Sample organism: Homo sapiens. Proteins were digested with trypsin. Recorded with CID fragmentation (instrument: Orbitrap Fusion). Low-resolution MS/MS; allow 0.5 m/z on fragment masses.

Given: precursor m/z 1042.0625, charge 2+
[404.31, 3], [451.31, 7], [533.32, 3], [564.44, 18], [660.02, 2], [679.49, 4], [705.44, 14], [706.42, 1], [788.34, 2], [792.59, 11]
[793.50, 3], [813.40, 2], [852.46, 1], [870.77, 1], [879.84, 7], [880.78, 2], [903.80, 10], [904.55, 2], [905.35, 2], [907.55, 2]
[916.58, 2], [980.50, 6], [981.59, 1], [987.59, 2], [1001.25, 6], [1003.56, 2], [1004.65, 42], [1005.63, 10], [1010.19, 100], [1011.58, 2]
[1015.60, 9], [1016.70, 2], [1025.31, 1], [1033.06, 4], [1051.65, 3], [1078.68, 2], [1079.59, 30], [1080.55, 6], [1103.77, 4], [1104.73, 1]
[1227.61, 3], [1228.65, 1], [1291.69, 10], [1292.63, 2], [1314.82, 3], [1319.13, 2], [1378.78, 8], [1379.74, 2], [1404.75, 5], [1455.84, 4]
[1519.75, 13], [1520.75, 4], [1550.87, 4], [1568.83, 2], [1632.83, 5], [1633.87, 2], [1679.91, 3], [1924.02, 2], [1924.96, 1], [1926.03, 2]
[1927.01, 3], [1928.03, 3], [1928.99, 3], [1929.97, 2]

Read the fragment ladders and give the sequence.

The uncharged mass of the precursor at m/z 1042.0625 (2+) is 2082.110 Da.

From a start of water plus a proton (19.018), the y ions read from the C-terminal end:
y1 451.31: +432.29 = K(+304.21)
y2 564.44: +113.13 = L/I
y3 679.49: +115.05 = D
y4 792.59: +113.10 = L/I
y5 907.55: +114.96 = D
y6 1004.65: +97.10 = P
y7 1103.77: +99.12 = V
y9 1378.78: +275.01 = a gap that may be C(+57.02) + D, or F + Q, or M(+15.99) + Q (this step gives no order)
y11 1550.87: +172.09 = a gap that may be A + T, or D + G (this step gives no order)
y12 1679.91: +129.04 = E
Whole peptide (MH+) minus the last y ion: 403.21 = V with the terminal +304.21

We read the b series from the N-terminus, starting from a proton (1.007):
b1 404.31: +403.30 = V with the terminal +304.21
b2 533.32: +129.01 = E
b4 705.44: +172.12 = a gap that may be A + T, or D + G (this step gives no order)
b5 852.46: +147.02 = tentatively F, or M(+15.99)
b6 980.50: +128.04 = Q
b7 1079.59: +99.09 = V
b9 1291.69: +212.10 = a gap that may be D + P, or L/I + V (this step gives no order)
b10 1404.75: +113.06 = L/I
b11 1519.75: +115.00 = D
b12 1632.83: +113.08 = L/I
From the final b ion to the full peptide (MH+, water subtracted): 432.28 = K(+304.21)

These steps get as far as [+304.2071]-VE{172.12}{147.02}QVPDLDLK[+304.2071], leaving the gaps open. Read L as L or I.

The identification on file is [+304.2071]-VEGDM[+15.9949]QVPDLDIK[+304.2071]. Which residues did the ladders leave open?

Gap 172.12 -> GD (172.048)
Gap 147.02 -> M[+15.9949] (147.035)
Total: 2082.116 Da calculated, 2082.110 Da from the precursor.

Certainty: 0.99
Fragment annotation: 404.31 is b1, 451.31 is y1, 533.32 is b2, 564.44 is y2, 679.49 is y3, 705.44 is b4, 706.42 is b4 iso1, 792.59 is y4, 793.50 is y4 iso1, 852.46 is b5, 907.55 is y5, 980.50 is b6, 981.59 is b6 iso1, 1004.65 is y6, 1005.63 is y6 iso1, 1033.06 is prec-H2O++, 1051.65 is a7, 1079.59 is b7, 1080.55 is b7 iso1, 1103.77 is y7, 1104.73 is y7 iso1, 1291.69 is b9, 1292.63 is b9 iso1, 1378.78 is y9, 1379.74 is y9 iso1, 1404.75 is b10, 1519.75 is b11, 1520.75 is b11 iso1, 1550.87 is y11, 1632.83 is b12, 1633.87 is b12 iso1, 1679.91 is y12